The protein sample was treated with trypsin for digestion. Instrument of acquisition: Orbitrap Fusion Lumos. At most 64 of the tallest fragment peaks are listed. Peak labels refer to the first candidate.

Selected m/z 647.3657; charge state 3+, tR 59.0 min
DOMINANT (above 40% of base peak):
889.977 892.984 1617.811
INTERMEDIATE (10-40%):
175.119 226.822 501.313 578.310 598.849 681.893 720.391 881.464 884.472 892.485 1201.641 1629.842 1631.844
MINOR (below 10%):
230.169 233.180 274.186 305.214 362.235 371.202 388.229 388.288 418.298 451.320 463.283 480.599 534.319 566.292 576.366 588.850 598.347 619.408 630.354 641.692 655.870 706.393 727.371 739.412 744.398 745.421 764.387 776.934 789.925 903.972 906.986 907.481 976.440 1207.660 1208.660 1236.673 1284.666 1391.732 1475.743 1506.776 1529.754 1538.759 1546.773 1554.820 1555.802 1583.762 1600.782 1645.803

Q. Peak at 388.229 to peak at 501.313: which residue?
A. Subtraction gives 113.084, which matches the residue mass of leucine or isoleucine (L/I) (113.084).

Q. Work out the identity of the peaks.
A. 175.12 -> y(1) +R, 274.19 -> y(2) +V, 388.23 -> y(3) +N, 501.31 -> y(4) +I, 630.35 -> y(5) +E, 744.40 -> y(6) +N, 588.85 -> y(7)^2 +K(tmtpro), 681.89 -> y(8)^2 +W, 739.41 -> y(9)^2 +D, 789.93 -> y(10)^2 +T, 362.24 -> b(1) +(tmtpro)-G, 463.28 -> b(2) +T, 578.31 -> b(3) +D, 764.39 -> b(4) +W, 598.85 -> b(5)^2 +K(tmtpro), 655.87 -> b(6)^2 +N, 720.39 -> b(7)^2 +E, 776.93 -> b(8)^2 +I, 371.20 -> y(3)-NH3, 727.37 -> y(6)-NH3, 641.69 -> parent-NH3^3, 305.21 -> cleaved tag

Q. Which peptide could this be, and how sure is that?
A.
  (tmtpro)-GTDWK(tmtpro)NEINVR - 99%

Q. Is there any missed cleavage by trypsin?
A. 1, on the C-terminal side of K5.

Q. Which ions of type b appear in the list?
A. b1, b2, b3, b4, b5, b6, b7 and b8.